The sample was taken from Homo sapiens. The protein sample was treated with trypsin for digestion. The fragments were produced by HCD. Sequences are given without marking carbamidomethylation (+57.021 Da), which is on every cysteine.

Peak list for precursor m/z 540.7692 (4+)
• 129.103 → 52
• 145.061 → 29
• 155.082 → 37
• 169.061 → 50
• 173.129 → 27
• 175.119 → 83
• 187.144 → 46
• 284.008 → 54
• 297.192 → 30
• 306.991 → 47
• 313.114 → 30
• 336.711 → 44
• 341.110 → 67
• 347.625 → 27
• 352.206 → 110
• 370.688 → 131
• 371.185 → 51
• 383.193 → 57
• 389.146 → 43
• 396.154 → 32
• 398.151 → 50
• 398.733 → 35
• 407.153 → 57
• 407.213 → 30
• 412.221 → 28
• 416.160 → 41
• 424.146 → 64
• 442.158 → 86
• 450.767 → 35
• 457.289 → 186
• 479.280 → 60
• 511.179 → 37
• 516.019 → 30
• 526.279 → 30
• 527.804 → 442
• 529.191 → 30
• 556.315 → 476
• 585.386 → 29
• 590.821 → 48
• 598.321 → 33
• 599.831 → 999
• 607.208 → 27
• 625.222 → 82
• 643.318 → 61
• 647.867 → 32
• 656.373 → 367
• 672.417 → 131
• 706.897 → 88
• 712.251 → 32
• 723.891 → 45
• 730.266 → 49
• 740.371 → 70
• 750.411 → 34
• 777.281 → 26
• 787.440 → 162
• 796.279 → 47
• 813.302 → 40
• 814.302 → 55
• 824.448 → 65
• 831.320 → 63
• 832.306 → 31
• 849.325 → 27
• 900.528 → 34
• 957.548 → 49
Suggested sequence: EGN(deam)GTSNSTLSGPGLDSKPGKR (prob. 99%)
Theoretical neutral mass: 2159.0455 Da
Mass error: +1.0 ppm
Intensity explained: 70%
Backbone bonds with an ion: 13 of 21
Ions assigned:
| m/z | ion |
|---|---|
| 145.061 | int(SG) |
| 155.082 | int(GP) |
| 169.061 | b2-H2O |
| 175.119 | y1 |
| 336.711 | y6++ |
| 341.110 | b4-H2O |
| 352.206 | y10+++ |
| 383.193 | int(PGLD) |
| 442.158 | b5-H2O |
| 450.767 | y8++ |
| 457.289 | y4 |
| 479.280 | y9++ |
| 527.804 | y10++ |
| 529.191 | b6-H2O |
| 556.315 | y11++ |
| 585.386 | y5 |
| 590.821 | y12-H2O++ |
| 598.321 | int(PGLDSK) |
| 599.831 | y12++ |
| 656.373 | y13++ |
| 672.417 | y6 |
| 706.897 | y14++ |
| 730.266 | b8-H2O |
| 750.411 | y15++ |
| 787.440 | y7 |
| 849.325 | b9 |
| 900.528 | y8 |
| 957.548 | y9 |